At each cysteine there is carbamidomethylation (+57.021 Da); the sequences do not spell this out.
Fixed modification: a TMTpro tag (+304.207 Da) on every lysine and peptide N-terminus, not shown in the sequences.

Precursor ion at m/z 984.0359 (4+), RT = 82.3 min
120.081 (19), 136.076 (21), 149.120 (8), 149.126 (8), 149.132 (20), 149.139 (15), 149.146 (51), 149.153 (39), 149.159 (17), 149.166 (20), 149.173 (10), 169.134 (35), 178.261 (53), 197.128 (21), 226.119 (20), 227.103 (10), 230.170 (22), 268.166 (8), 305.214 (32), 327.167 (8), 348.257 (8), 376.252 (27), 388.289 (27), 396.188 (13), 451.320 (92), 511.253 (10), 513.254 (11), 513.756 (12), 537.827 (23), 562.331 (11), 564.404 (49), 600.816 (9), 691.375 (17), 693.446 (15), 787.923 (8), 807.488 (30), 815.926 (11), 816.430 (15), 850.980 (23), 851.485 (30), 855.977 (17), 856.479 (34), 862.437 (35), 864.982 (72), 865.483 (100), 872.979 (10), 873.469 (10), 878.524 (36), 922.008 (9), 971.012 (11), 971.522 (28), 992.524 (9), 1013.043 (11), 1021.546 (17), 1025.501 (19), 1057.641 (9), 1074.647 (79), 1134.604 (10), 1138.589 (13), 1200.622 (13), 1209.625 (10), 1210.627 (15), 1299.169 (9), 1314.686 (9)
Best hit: AWEGNYLASKPDTPQTSGTFVPVANELK, 0.99
Modifications: only the fixed ones; Formula: C160[13C]21H281N37[15N]6O53; Share of listed intensity explained: 60%; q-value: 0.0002; Taxon: Mus musculus; Residues the ladder does not order: G4-N5, S9-K10, P11-T13, P14-V21, P22-V23
Fragment assignments: y1 at 451.320 | y2 at 564.404 | y3 at 693.446 | y4 at 807.488 | y5 at 878.524 | y7 at 1074.647 | y7^2 at 537.827 | b1 at 376.252 | b2 at 562.331 | b3 at 691.375 | b5 at 862.437 | b6 at 1025.501 | b7 at 1138.589 | b8 at 1209.625 | b10^2 at 864.982 | b13^2 at 1021.546 | b10-18^2 at 855.977 | a1 at 348.257 | internal-VP-28 at 169.134 | internal-VP at 197.128 | internal-PQ at 226.119 | internal-PVA at 268.166 | internal-TPQ at 327.167 | internal-PVANE at 511.253 | Imm-F at 120.081 | Imm-Y at 136.076 | cleaved tag at 305.214 | b10-18^2+i at 856.479 | b10^2+i at 865.483

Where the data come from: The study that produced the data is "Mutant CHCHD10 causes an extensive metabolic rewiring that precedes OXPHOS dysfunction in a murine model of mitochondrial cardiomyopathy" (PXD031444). Organism of origin: Mus musculus. Conditions of this sample: material: heart. Digestion was done with trypsin. Fragment spectra were generated by HCD and measured on Orbitrap Fusion Lumos.